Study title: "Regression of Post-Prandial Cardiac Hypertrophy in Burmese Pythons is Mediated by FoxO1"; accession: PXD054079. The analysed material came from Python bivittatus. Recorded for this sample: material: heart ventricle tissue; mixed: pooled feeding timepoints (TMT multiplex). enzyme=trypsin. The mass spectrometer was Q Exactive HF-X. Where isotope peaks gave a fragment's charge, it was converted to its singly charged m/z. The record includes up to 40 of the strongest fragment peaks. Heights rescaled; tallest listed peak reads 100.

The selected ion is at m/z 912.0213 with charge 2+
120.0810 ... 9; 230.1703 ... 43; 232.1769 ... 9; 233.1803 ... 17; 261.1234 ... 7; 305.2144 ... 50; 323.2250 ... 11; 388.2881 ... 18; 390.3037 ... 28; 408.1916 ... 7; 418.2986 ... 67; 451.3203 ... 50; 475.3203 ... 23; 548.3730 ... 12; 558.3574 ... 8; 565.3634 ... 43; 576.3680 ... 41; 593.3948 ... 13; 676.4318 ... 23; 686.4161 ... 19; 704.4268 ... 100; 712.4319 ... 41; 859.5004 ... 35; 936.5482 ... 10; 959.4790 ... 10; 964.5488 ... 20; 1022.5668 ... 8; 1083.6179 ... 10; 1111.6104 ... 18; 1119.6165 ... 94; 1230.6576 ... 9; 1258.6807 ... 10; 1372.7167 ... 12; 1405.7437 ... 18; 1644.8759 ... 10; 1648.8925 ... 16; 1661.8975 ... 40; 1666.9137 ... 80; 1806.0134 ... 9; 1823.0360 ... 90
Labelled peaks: y1 451.32, y2 565.36, y3 712.43, y4 859.50, y5 1022.57, y6 1119.62, y9 1405.74, b1 418.30, b2 475.32, b3 576.37, b4 704.43, b6 964.55, b7 1111.61, b8 1258.68, b9 1372.72, y7-NH3 1230.66, b3-H2O 558.36, b4-H2O 686.42, a1 390.30, a3 548.37, a4 676.43, a6 936.55, a7 1083.62, parent 1823.04, int. PY 261.12, int. PYF 408.19, immonium F 120.08, intact tag 305.21
Best candidate: [TMTpro]-LGTQPYFFNK[TMTpro] - 99%
PTMs: a TMTpro tag on the N-terminus and a TMTpro tag on K10
Calculated monoisotopic mass: 1822.0275 Da
Matched intensity: 76%
Bonds covered: 9 of 9
Protein: Metaxin-2 (MTX2, A0A9F5MVJ6)
Species: Python bivittatus
Residues whose order the peaks leave open: none